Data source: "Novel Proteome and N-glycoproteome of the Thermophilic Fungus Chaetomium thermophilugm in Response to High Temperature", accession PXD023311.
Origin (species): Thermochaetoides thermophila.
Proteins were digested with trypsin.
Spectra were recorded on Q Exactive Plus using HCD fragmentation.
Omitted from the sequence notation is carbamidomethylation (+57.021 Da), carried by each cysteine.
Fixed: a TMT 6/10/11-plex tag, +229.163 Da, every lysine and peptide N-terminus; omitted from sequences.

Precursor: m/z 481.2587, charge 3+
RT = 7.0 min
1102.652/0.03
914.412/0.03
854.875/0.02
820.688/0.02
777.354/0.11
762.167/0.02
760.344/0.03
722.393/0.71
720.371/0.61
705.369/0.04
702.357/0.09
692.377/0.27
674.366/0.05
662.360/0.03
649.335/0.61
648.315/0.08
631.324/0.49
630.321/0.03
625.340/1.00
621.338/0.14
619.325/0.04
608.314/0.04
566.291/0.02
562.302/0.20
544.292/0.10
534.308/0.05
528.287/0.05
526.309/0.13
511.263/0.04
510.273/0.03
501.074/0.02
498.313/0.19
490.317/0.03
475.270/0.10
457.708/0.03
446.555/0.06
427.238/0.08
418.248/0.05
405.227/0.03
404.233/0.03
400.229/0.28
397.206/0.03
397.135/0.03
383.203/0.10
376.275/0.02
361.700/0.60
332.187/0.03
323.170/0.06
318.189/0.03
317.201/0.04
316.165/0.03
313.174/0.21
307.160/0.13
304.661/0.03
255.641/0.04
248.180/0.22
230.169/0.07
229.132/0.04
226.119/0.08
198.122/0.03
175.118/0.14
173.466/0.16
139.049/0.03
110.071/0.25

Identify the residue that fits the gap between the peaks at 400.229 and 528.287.
Taking the difference yields 128.058, in agreement with glutamine (Q), residue mass 128.059.

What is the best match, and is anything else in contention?
STGSSAPPQPQR, probability 0.99

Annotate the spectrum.
y1 at 175.118, internal PQ-CO at 198.122, internal PQ at 226.119, intact tag at 230.169, y5-NH3^2 at 304.661, y5^2 at 313.174, b1 at 317.201, y9^3 at 323.170, y6^2 at 361.700, y3-NH3 at 383.203, y3 at 400.229, b2 at 418.248, b3 at 475.270, y4-H2O at 510.273, y4-NH3 at 511.263, y4 at 528.287, a4 at 534.308, b4-H2O at 544.292, b4 at 562.302, y5-NH3 at 608.314, a5 at 621.338, y5 at 625.340, b5-H2O at 631.324, b5 at 649.335, a6 at 692.377, b6-H2O at 702.357, y6-NH3 at 705.369, b6 at 720.371, y6 at 722.393